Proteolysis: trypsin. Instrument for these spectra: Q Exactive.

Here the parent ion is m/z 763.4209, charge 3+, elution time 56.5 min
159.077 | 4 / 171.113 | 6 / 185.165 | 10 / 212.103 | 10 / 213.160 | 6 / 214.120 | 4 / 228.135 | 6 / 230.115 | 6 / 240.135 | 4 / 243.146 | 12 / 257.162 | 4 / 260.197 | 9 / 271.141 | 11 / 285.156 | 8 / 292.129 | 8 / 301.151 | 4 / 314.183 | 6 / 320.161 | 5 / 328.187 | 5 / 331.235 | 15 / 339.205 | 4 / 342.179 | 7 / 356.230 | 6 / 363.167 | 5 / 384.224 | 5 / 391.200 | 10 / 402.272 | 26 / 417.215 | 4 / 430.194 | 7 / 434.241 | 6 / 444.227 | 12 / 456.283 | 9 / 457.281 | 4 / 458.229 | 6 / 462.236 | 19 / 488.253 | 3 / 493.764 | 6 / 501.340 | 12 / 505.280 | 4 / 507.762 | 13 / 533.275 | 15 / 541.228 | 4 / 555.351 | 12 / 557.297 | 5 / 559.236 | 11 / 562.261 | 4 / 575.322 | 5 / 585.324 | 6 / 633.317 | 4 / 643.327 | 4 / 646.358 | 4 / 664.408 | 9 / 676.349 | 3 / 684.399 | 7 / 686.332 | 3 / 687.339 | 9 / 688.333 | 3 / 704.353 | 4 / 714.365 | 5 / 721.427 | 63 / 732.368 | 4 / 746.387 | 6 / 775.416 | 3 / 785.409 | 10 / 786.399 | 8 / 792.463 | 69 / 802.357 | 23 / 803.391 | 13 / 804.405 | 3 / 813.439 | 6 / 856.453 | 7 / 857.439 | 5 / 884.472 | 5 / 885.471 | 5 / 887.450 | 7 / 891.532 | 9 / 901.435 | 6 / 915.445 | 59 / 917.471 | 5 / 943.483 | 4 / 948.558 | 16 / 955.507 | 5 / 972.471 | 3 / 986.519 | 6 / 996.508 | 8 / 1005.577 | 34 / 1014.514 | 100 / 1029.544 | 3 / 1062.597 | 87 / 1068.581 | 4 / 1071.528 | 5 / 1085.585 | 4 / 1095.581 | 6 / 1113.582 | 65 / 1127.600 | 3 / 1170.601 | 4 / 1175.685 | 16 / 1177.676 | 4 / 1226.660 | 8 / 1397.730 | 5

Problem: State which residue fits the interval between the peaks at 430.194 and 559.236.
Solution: With a residue mass of 129.043, glutamate (E) matches the gap of 129.042.

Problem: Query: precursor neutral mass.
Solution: Neutral mass = 3 × (m/z − 1.00728) = 2287.241 Da.

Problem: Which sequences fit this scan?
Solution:
1) ASAAEEKDLVVIGGGVAGYVAAIK (very strong)

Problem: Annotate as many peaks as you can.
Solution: y2 (260.197); y3 (331.235); y4 (402.272); y5 (501.340); y6 (664.408); y7 (721.427); y8 (792.463); y9 (891.532); y10 (948.558); y11 (1005.577); y12 (1062.597); y13 (1175.685); b2 (159.077); b3 (230.115); b4 (301.151); b5 (430.194); b6 (559.236); b7 (687.339); b8 (802.357); b9 (915.445); b9^2 (458.229); b10 (1014.514); b10^2 (507.762); b11 (1113.582); b11^2 (557.297); b12 (1226.660); b15 (1397.730); b3-18 (212.103); b6-18 (541.228); b10-18 (996.508); b11-18 (1095.581); b17-18^2 (775.416); a9 (887.450); a10 (986.519); a11 (1085.585); int(IG) (171.113); int(LV-28) (185.165); int(LV) (213.160); int(GGV) (214.120); int(IGG) (228.135); int(GGGV) (271.141); int(IGGG) (285.156); int(AGY) (292.129); int(GYV) (320.161); int(DLV) (328.187); int(VAGY) (391.200); int(KDLV) (456.283)

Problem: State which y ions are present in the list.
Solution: y2, y3, y4, y5, y6, y7, y8, y9, y10, y11, y12 and y13.